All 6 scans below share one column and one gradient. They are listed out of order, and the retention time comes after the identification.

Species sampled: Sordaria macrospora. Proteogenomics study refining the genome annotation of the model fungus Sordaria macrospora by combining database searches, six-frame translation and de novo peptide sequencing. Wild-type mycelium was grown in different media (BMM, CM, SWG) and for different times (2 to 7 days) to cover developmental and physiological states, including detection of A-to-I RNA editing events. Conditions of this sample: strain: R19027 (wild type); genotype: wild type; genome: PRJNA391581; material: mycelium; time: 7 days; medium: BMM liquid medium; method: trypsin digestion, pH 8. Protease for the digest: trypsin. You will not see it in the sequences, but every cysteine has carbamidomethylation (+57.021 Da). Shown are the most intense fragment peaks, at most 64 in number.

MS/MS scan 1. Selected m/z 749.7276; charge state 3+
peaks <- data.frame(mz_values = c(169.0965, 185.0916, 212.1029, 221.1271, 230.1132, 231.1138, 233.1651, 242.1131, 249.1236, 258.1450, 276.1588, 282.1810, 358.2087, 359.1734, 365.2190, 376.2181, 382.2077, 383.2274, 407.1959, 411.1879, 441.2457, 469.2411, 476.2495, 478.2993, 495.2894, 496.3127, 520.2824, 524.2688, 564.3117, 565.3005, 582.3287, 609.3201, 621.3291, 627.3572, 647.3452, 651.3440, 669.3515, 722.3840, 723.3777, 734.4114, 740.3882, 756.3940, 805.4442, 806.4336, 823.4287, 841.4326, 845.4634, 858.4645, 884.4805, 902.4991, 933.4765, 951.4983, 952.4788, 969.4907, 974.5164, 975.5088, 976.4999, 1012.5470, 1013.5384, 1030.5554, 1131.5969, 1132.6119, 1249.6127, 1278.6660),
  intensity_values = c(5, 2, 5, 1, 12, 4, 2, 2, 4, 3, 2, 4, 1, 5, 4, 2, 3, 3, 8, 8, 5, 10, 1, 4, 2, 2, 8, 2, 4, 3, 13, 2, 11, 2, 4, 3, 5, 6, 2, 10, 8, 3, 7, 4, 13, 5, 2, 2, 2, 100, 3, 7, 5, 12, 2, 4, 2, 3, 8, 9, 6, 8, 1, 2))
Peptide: SPNGLLSATQFTQPALTLMEK
Assignment confidence: secure
Fragment ions: 169.0965 internal PA, 185.0916 b2, 212.1029 internal PN, 221.1271 internal FT-CO, 230.1132 internal TQ, 231.1138 internal FT-H2O, 249.1236 internal FT, 258.1450 y2-H2O, 276.1588 y2, 282.1810 internal PAL, 382.2077 internal PNGL, 383.2274 internal PALT, 407.1959 y3, 441.2457 a5, 469.2411 b5, 495.2894 internal PNGLL, 496.3127 internal PALTL, 520.2824 y4, 564.3117 b6-H2O, 565.3005 b6-NH3, 582.3287 b6, 621.3291 y5, 651.3440 b7-H2O, 669.3515 b7, 722.3840 b8-H2O, 723.3777 b8-NH3, 734.4114 y6, 740.3882 b8, 805.4442 y7, 823.4287 b9-H2O, 841.4326 b9, 884.4805 y8-H2O, 902.4991 y8, 951.4983 b10-H2O, 952.4788 b10-NH3, 969.4907 b10, 1012.5470 y9-H2O, 1013.5384 y9-NH3, 1030.5554 y9, 1131.5969 y10, 1278.6660 y11
tR = 86.6 min

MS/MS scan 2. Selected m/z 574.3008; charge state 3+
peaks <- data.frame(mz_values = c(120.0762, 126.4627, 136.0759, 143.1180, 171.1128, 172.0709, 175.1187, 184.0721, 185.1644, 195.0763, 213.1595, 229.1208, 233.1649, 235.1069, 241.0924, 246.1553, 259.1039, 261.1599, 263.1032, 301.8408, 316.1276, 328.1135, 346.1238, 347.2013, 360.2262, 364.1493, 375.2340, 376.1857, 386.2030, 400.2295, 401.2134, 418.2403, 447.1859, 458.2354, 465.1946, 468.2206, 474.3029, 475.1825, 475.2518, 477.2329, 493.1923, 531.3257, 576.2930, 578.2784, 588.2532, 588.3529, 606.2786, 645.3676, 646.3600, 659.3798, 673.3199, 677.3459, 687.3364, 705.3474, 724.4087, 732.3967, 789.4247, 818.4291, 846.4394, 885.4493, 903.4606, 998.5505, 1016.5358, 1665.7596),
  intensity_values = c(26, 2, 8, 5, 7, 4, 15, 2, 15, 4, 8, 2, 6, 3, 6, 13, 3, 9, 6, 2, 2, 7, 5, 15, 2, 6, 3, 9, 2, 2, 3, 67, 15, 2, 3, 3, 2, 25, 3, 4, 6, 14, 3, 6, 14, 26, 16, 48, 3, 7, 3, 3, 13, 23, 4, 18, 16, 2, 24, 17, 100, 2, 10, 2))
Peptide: ETDFLVIGGGSGGIATAR
Assignment confidence: secure
Fragment ions: 143.1180 internal IG-CO, 171.1128 internal IG, 172.0709 internal GGG, 175.1187 y1, 185.1644 internal LV-CO, 213.1595 internal LV, 233.1649 internal FL-CO, 235.1069 internal DF-CO, 246.1553 y2, 259.1039 internal GGGS, 261.1599 internal FL, 263.1032 internal DF, 328.1135 b3-H2O, 346.1238 b3, 347.2013 y3, 360.2262 internal FLV, 364.1493 internal TDF, 376.1857 internal DFL, 386.2030 y9-H2O++, 400.2295 y4-H2O, 401.2134 y4-NH3, 418.2403 y4, 465.1946 a4, 475.1825 b4-H2O, 475.2518 internal DFLV, 477.2329 internal TDFL, 493.1923 b4, 531.3257 y5, 578.2784 a5, 588.3529 y6, 606.2786 b5, 645.3676 y7, 677.3459 a6, 687.3364 b6-H2O, 705.3474 b6, 732.3967 y8, 789.4247 y9, 818.4291 b7, 846.4394 y10, 885.4493 y11-H2O, 903.4606 y11, 998.5505 y12-H2O, 1016.5358 y12
tR = 66.7 min

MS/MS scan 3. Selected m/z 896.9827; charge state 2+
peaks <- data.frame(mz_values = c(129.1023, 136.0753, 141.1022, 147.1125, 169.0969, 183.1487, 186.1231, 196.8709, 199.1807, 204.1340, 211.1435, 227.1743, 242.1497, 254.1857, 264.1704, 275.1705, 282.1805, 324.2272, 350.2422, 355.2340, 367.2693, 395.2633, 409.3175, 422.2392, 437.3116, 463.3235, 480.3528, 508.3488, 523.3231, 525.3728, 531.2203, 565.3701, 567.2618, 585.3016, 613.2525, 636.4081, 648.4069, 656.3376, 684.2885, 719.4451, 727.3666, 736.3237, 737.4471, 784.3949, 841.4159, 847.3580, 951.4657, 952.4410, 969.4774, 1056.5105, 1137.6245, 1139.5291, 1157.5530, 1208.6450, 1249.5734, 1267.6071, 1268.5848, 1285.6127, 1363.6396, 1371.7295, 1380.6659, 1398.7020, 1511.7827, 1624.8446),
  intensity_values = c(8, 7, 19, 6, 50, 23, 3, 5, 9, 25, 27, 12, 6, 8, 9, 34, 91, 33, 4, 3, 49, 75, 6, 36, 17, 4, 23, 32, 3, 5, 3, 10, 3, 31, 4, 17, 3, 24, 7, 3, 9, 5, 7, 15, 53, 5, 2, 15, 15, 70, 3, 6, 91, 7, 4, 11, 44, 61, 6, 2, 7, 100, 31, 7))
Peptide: APIILQTSQGGAAYFAGK
Assignment confidence: secure
Fragment ions: 129.1023 y1-H2O, 136.0753 Y immonium, 141.1022 a2, 147.1125 y1, 169.0969 b2, 183.1487 internal PI-CO, 186.1231 y2-H2O, 199.1807 internal II-CO, 204.1340 y2, 211.1435 internal PI, 227.1743 internal II, 242.1497 internal LQ, 254.1857 a3, 264.1704 b3-H2O, 275.1705 y3, 282.1805 b3, 324.2272 internal PII, 355.2340 internal ILQ, 367.2693 a4, 395.2633 b4, 422.2392 y4, 437.3116 internal PIIL, 480.3528 a5, 508.3488 b5, 565.3701 internal PIILQ, 585.3016 y5, 636.4081 b6, 656.3376 y6, 719.4451 b7-H2O, 737.4471 b7, 784.3949 y8, 841.4159 y9, 952.4410 y10-NH3, 969.4774 y10, 1056.5105 y11, 1137.6245 b12, 1157.5530 y12, 1267.6071 y13-H2O, 1268.5848 y13-NH3, 1285.6127 y13, 1371.7295 b14, 1398.7020 y14, 1511.7827 y15
tR = 59.6 min

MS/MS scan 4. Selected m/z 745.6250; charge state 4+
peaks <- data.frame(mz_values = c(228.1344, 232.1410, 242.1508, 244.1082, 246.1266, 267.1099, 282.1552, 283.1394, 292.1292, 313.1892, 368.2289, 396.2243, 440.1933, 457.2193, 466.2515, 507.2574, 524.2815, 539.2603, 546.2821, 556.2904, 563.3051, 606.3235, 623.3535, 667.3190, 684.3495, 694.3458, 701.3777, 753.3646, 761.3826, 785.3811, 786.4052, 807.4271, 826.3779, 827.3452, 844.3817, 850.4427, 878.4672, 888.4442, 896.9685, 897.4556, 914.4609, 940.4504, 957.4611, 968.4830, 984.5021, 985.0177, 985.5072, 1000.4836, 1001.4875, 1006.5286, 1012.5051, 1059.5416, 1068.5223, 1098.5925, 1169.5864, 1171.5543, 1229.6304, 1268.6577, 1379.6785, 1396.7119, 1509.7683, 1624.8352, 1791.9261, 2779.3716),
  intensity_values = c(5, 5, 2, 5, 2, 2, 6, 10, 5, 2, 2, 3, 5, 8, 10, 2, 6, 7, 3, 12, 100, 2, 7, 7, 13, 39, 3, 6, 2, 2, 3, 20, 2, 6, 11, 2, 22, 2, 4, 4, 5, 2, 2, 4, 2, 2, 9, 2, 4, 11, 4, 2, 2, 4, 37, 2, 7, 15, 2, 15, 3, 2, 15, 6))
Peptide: WGVNVQCLSGSPANLQVYQAIMPPHGR
Assignment confidence: secure
Fragment ions: 228.1344 internal VQ, 232.1410 y2, 242.1508 internal LQ, 244.1082 b2, 282.1552 y5++, 283.1394 internal PAN, 292.1292 internal YQ, 313.1892 internal VNV, 396.2243 internal PANL, 440.1933 b4-NH3, 457.2193 b4, 466.2515 y4, 524.2815 internal PANLQ, 539.2603 b5-NH3, 546.2821 y5-NH3, 556.2904 b5, 563.3051 y5, 623.3535 internal PANLQV, 667.3190 b6-NH3, 684.3495 b6, 694.3458 y6, 807.4271 y7, 826.3779 b7-H2O, 827.3452 b7-NH3, 844.3817 b7, 878.4672 y8, 957.4611 b8, 1006.5286 y9, 1059.5416 y20-H2O++, 1169.5864 y10, 1268.6577 y11, 1379.6785 y12-NH3, 1396.7119 y12, 1791.9261 y16
tR = 79.2 min

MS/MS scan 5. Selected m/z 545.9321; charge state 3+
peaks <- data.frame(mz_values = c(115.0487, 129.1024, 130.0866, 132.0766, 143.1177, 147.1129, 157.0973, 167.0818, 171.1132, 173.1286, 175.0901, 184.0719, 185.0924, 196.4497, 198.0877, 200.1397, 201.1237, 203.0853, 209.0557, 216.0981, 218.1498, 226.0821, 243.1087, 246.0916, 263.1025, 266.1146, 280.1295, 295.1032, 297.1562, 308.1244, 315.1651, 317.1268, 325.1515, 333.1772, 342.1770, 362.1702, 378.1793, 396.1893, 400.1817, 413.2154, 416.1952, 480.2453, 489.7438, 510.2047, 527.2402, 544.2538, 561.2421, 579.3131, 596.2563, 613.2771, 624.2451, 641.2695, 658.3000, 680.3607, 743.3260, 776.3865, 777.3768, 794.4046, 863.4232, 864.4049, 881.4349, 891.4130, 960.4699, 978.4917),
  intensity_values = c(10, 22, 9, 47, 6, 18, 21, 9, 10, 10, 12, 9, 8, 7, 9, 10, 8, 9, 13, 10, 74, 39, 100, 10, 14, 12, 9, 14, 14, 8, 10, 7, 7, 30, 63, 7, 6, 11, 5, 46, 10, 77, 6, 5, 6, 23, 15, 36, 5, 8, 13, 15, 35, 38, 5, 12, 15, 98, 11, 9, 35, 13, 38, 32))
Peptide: NQVAMNPSNTVFDAK
Assignment confidence: secure
Fragment ions: 129.1024 y1-H2O, 130.0866 y1-NH3, 143.1177 internal VA-CO, 147.1129 y1, 157.0973 internal PS-CO, 167.0818 internal PS-H2O, 171.1132 internal VA, 175.0901 internal AM-CO, 185.0924 internal PS, 198.0877 internal NT-H2O, 200.1397 y2-H2O, 201.1237 y2-NH3, 203.0853 internal AM, 216.0981 internal NT, 218.1498 y2, 226.0821 b2-NH3, 243.1087 b2, 246.0916 internal MN, 263.1025 internal FD, 315.1651 y3-H2O, 317.1268 internal AMN, 325.1515 b3-NH3, 333.1772 y3, 342.1770 b3, 362.1702 internal VFD, 396.1893 b4-NH3, 400.1817 internal PSNT, 413.2154 b4, 416.1952 internal VAMN, 480.2453 y4, 489.7438 y9++, 544.2538 b5, 579.3131 y5, 641.2695 b6-NH3, 658.3000 b6, 680.3607 y6, 776.3865 y7-H2O, 777.3768 y7-NH3, 794.4046 y7, 863.4232 y8-H2O, 864.4049 y8-NH3, 881.4349 y8, 960.4699 y9-H2O, 978.4917 y9
tR = 42.4 min

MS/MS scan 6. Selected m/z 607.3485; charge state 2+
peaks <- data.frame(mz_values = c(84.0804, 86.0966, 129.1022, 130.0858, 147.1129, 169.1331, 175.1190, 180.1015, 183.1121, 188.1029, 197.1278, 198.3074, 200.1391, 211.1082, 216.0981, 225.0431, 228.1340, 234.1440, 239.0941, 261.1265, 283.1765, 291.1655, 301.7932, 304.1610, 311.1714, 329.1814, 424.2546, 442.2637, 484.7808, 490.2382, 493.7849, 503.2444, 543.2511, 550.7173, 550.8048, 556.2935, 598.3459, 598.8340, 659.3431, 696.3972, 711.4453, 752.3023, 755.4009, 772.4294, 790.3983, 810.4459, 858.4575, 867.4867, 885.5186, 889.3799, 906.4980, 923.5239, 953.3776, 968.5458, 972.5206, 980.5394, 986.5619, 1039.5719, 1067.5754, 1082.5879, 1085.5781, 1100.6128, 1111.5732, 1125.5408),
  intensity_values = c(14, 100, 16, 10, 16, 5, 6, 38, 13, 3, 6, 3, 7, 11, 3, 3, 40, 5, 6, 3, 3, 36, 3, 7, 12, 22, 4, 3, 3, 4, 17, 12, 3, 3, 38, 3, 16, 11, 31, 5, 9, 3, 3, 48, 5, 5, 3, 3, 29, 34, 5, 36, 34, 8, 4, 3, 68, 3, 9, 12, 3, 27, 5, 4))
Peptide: INTLIRPDGSK
Assignment confidence: secure
Fragment ions: 84.0804 K-NH3 immonium, 86.0966 L/I immonium, 129.1022 y1-H2O, 130.0858 y1-NH3, 147.1129 y1, 188.1029 internal NT-CO, 200.1391 a2, 211.1082 b2-NH3, 216.0981 internal NT, 228.1340 b2, 234.1440 y2, 291.1655 y3, 311.1714 b3-H2O, 329.1814 b3, 424.2546 b4-H2O, 442.2637 b4, 484.7808 y9-H2O++, 493.7849 y9++, 503.2444 y5, 550.8048 y10++, 598.3459 precursor-H2O++, 598.8340 precursor-NH3++, 659.3431 y6, 711.4453 b6, 755.4009 y7-NH3, 772.4294 y7, 885.5186 y8, 906.4980 b8-NH3, 923.5239 b8, 968.5458 y9-H2O, 980.5394 b9, 986.5619 y9, 1067.5754 b10, 1082.5879 y10-H2O, 1100.6128 y10
tR = 19.4 min